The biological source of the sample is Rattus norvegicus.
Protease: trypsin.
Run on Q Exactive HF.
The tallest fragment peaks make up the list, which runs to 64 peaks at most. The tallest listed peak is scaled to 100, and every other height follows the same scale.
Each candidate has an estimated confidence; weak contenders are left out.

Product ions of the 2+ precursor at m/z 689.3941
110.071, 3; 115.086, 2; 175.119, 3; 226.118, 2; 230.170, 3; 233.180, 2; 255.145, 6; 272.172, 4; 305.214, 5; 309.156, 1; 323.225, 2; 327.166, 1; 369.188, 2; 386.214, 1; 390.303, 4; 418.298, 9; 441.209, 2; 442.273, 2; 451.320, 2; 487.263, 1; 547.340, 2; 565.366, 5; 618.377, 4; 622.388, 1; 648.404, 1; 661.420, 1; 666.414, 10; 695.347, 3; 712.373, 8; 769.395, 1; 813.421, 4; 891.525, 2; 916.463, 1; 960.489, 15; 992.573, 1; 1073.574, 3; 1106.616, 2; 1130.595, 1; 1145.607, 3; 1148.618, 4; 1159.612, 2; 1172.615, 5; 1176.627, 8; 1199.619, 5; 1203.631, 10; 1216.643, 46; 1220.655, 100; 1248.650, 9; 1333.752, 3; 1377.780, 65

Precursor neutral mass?
1376.774 Da, from (m/z − 1.00728) × 2.

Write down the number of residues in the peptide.
9 residues long.

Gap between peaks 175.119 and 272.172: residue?
A difference of 97.053 is observed; it matches proline (P), residue mass 97.053.

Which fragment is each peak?
- 175.119: y1
- 255.145: y2-NH3
- 272.172: y2
- 305.214: tag ion
- 309.156: int. TPQ-H2O
- 327.166: int. TPQ
- 369.188: y3-NH3
- 386.214: y3
- 390.303: a1
- 418.298: b1
- 441.209: int. PQTN
- 487.263: y4
- 565.366: b2
- 648.404: b3-H2O
- 666.414: b3
- 695.347: y6-NH3
- 712.373: y6
- 813.421: y7
- 891.525: b5
- 960.489: y8
- 992.573: b6
- 1106.616: b7
- 1377.780: precursor

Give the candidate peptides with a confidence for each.
1. (+304.21)-IFTPQTNPR 0.99

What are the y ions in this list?
y1, y2, y3, y4, y6, y7 and y8.

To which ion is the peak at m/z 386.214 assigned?
m/z 386.214 is y3: the last 3 residues (NPR), charge 1+.

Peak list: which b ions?
b1, b2, b3, b5, b6 and b7.